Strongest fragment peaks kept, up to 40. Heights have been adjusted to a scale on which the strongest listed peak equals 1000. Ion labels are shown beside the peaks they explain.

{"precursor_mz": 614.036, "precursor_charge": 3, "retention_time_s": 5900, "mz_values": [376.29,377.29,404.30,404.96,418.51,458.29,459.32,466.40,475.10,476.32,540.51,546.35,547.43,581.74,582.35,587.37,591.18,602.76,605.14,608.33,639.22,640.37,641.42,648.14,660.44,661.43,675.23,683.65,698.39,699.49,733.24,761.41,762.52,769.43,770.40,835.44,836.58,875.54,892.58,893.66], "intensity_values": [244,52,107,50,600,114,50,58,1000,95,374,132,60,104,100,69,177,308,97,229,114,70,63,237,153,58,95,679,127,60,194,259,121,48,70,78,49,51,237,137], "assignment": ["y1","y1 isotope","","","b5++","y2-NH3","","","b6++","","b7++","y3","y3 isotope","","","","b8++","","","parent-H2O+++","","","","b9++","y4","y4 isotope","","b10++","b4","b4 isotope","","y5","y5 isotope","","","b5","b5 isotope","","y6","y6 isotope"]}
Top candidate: [TMT6plex]-QILNHLMTNAVK[TMT6plex] (0.99)
Formula: C76[13C]8H144N20[15N]2O21S
Calculated mass: 1839.0806 Da
Bond coverage: 8 of 11
Organism: Paratrimastix pyriformis
Measured neutral mass: 1839.086 Da
Residues the ladder does not order: Q1-N4

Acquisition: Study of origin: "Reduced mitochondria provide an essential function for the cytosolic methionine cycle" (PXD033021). The biological material was derived from Paratrimastix pyriformis. Conditions of this sample: material: cells; tmt channels: differential centrifugation subcellular fractions (LOPIT). Protein digestion was performed with trypsin. The mass spectrometer used was Orbitrap Fusion, with CID as the fragmentation method. Low-resolution MS/MS; allow 0.5 m/z on fragment masses.